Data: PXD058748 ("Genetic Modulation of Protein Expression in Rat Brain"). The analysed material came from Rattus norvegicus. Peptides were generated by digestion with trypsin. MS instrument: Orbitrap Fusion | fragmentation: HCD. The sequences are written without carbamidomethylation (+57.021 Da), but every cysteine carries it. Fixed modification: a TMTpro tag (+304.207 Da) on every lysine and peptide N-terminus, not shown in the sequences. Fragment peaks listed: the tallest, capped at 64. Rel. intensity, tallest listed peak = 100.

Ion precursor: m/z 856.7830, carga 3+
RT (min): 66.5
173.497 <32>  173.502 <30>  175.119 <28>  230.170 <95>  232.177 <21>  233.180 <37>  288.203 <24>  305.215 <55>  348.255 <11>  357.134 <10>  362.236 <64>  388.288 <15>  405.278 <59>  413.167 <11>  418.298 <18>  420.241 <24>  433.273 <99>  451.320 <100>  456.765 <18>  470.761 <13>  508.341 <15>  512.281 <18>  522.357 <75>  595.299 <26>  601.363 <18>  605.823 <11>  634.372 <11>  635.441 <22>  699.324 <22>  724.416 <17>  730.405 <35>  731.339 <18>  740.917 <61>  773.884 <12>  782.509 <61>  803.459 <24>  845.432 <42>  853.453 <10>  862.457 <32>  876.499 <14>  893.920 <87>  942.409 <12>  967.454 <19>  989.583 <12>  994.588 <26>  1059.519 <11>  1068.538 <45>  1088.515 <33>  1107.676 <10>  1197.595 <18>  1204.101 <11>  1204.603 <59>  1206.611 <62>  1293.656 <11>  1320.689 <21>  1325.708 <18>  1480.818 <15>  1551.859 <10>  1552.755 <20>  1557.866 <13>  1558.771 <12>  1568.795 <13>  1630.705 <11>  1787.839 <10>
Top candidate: GAPAEDQDCGRLPDFIAK
Est. probability: 99%
Molecular formula: C99[13C]14H180N26[15N]4O35S; Explained intensity: 54%; Cleavages seen: 12 of 17; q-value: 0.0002; Source protein: Sortilin (Sort1, O54861); Residues: 76-93; Protein's organism: Rattus norvegicus; Precursor neutral mass: 2567.327 Da; Order taken from the database: P3-A4, Q7-D8, C9-R11, P13-D14
Peaks accounted for:
ion	m/z
y1	451.320
b2	433.273
b14²⁺	893.920
y2	522.357
b1	362.236
y4	782.509
y10²⁺	740.917
a2	405.278
whole tag	305.215
y16²⁺	1068.538
b6	845.432
b5	730.405
b8	1088.515
y12²⁺	862.457
y6	994.588
y3	635.441
b15²⁺	967.454
b4	601.363
b11²⁺	731.339
y10	1480.818
int PAED	413.167
b17²⁺	1059.519
y7	1107.676
y12-H2O²⁺	853.453